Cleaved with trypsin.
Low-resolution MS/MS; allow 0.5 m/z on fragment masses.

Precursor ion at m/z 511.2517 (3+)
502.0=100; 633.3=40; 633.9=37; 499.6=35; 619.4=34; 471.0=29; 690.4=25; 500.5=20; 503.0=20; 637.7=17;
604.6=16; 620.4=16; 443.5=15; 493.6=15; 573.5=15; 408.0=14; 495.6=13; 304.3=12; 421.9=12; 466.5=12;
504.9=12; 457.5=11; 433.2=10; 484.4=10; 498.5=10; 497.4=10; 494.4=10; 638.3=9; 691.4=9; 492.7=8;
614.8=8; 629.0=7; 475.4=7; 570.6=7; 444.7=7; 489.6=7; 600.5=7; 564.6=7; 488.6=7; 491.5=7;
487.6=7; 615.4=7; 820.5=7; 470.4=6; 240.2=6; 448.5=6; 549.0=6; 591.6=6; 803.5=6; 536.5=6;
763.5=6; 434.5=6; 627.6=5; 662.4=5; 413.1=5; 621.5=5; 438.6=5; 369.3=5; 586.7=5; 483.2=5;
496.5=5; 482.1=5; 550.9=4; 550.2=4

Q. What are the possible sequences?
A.
#1 RGKEEELAWEER | 90%

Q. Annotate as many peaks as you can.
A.
y2: 304.3
b7^2: 421.9
y3: 433.2
b8^2: 457.5
b5: 600.5
b10^2: 614.8
y4: 619.4
y4 iso1: 620.4
y5: 690.4
y5 iso1: 691.4
y6: 803.5

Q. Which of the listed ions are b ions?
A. b5, b7, b8 and b10.

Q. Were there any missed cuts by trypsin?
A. 2, on the C-terminal side of R1 and K3.

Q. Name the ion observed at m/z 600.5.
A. m/z 600.5: b5, the first 5 residues (RGKEE), charge 1+.